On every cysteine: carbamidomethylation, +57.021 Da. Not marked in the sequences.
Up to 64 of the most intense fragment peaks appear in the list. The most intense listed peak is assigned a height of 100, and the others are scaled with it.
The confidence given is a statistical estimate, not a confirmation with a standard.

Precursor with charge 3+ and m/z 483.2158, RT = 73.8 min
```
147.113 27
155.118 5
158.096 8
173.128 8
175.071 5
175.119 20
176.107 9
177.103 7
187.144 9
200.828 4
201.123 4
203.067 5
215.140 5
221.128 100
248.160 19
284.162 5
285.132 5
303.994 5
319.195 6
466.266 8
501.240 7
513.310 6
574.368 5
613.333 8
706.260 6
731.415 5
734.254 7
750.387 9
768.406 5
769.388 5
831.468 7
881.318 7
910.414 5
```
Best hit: TFDSSCHFFATK (confidence 99%)
Intensity explained: 57%
Bonds covered: 7 of 11
Residues whose order the peaks leave open: T1-S5
Peaks accounted for:
ion	m/z
y1	147.113
internal SS	175.071
internal DS	203.067
a2	221.128
y2	248.160
internal HF	285.132
y3	319.195
y4	466.266
y5	613.333
y6	750.387
y7	910.414

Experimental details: The sample originates from Homo sapiens. The study asks how loss of the E3 ubiquitin ligase TRAF7, mutated in meningioma, rewires the proteome of primary meningeal cells. These shotgun proteome runs likely compare TRAF7 knockdown (shTRAF7) with GFP control knockdown (shGFP), in triplicate. Experimental condition: material: primary meningeal cells; extract: tryptic digest, total proteome. Digest: trypsin. Instrument for these spectra: Q Exactive HF.